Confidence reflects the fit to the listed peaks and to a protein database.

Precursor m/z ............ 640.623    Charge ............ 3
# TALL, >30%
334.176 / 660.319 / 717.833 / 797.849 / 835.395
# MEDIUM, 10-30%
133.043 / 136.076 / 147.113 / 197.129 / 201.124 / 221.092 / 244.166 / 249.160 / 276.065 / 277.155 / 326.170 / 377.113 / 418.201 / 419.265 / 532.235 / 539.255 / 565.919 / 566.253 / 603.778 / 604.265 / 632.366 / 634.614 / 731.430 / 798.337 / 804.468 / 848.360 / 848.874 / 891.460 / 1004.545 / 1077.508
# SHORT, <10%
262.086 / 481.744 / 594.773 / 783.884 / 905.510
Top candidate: [Gln->pyro-Glu]-QLTC[Carbamidomethyl]DLEDDSDKLQEK (99%)
Intensity explained: 43%; From protein: MAX gene-associated protein (MGA, Q8IWI9); Location: 1292-1307; Taxon: Homo sapiens
Peak identities: 147.113 (y1); 481.744 (y8²⁺); 1077.508 (y9); 539.255 (y9²⁺); 603.778 (y10²⁺); 660.319 (y11²⁺); 717.833 (y12²⁺); 797.849 (y13²⁺); 532.235 (y13³⁺); 565.919 (y14³⁺); 326.170 (b3); 594.773 (y10-H2O²⁺); 197.129 (a2); 634.614 (prec-H2O³⁺); 377.113 (int TC[Carbamidomethyl]D); 133.043 (immonium C(cam)); 566.253 (y14³⁺ 13C)

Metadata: Species: Homo sapiens. Experimental condition: strain: U2OS; treatment: hydroxyurea; time: 24 h; extract: His10-SUMO-2 conjugate purification (denaturing). The digesting enzyme was trypsin. The method of fragmentation was HCD.